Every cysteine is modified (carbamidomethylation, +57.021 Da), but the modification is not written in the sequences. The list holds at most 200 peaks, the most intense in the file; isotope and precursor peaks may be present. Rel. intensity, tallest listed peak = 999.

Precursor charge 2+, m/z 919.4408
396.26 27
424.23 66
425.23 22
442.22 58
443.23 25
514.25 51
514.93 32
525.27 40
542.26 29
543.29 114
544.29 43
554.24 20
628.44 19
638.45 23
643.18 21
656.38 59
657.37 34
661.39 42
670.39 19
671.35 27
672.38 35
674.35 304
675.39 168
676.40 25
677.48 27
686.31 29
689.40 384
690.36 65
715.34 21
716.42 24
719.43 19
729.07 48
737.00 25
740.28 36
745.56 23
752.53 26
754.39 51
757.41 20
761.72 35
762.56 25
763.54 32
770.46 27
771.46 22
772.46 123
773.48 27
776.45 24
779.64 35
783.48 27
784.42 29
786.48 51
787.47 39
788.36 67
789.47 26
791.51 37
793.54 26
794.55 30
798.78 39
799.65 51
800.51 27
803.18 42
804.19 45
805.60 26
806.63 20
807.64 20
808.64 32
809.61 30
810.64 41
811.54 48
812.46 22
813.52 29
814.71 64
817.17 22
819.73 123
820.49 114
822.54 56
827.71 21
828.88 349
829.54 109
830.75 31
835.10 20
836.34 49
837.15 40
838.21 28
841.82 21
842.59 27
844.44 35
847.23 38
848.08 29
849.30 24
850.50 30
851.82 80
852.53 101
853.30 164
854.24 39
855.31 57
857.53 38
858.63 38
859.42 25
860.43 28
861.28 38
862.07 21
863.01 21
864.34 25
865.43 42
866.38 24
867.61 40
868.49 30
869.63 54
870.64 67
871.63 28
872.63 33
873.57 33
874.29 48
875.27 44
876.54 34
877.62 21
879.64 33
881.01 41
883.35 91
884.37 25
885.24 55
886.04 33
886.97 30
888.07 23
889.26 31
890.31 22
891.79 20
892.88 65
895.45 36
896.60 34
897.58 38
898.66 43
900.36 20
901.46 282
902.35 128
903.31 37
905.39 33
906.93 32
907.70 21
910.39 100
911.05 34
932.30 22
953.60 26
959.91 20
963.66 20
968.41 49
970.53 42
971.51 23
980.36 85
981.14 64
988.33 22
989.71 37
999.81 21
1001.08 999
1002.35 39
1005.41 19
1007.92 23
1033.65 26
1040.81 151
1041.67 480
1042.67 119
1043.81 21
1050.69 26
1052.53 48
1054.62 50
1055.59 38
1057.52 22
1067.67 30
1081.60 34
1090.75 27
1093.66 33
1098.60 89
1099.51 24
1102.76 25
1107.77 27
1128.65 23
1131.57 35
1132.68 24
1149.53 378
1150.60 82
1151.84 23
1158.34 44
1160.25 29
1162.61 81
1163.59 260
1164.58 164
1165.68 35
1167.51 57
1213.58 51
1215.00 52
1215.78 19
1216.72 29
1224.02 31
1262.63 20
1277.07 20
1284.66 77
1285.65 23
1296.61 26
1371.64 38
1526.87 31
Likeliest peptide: VTARNFPPSQDASGDLY
Assignment confidence: secure
PTMs: none
Molecular formula: C80H120N22O28
Theoretical neutral mass: 1836.8642 Da
Bonds covered: 12 of 16
Precursor neutral mass: 1836.867 Da
Specificity: one end was not made by the enzyme
Order taken from the database: V1-T2, A3-N5, G14-D15
Peak annotations: 525.27 [b_5-NH3]; 542.26 [b_5]; 554.24 [y_5]; 671.35 [b_6-H2O]; 672.38 [b_6-NH3]; 689.40 [b_6]; 690.36 [b_6 iso1]; 740.28 [y_7]; 772.46 [b_15++]; 786.48 [b_7]; 819.73 [y_15++]; 828.88 [b_16++]; 883.35 [b_8]; 884.37 [b_8 iso1]; 910.39 [precursor-H2O++]; 970.53 [b_9]; 971.51 [b_9 iso1]; 1098.60 [b_10]; 1099.51 [b_10 iso1]; 1149.53 [y_11]; 1150.60 [y_11 iso1]; 1213.58 [b_11]; 1284.66 [b_12]; 1285.65 [b_12 iso1]; 1296.61 [y_12]; 1371.64 [b_13]

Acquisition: Origin (species): Homo sapiens. Sample conditions: method: Orbitrap Fusion Lumos, chymotrypsin digest, CID. Protein cleavage by chymotrypsin. The data were collected using CID fragmentation. Expect fragment mass errors of up to 0.5 m/z.